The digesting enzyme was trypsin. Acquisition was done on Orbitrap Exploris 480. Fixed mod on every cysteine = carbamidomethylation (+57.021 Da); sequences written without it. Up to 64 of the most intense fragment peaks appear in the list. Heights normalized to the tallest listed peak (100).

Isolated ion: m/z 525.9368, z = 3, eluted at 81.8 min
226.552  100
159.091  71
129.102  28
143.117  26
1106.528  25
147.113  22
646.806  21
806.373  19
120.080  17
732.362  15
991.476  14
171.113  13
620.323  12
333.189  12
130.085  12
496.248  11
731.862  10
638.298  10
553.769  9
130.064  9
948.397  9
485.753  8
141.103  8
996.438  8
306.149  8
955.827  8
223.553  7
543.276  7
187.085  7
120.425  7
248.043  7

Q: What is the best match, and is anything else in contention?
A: LGLWDGKADTWWK
How sure: 99%

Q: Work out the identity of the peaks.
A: 129.102 (y1-H2O), 130.085 (y1-NH3), 143.117 (a2), 147.113 (y1), 159.091 (imm. W), 171.113 (b2), 333.189 (y2), 496.248 (y8++), 553.769 (y9++), 620.323 (y4), 638.298 (y10-NH3++), 646.806 (y10++), 731.862 (y12++), 732.362 (y12++ 13C), 806.373 (y6), 1106.528 (y9)

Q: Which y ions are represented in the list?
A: y1, y2, y4, y6, y8, y9, y10 and y12.

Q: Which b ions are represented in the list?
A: b2.

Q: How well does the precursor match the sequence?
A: Theoretical m/z 525.9367; mass error +0.3 ppm.

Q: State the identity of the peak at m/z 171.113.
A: At m/z 171.113 the ion is b2, which denotes the first 2 residues (LG), charge 1+.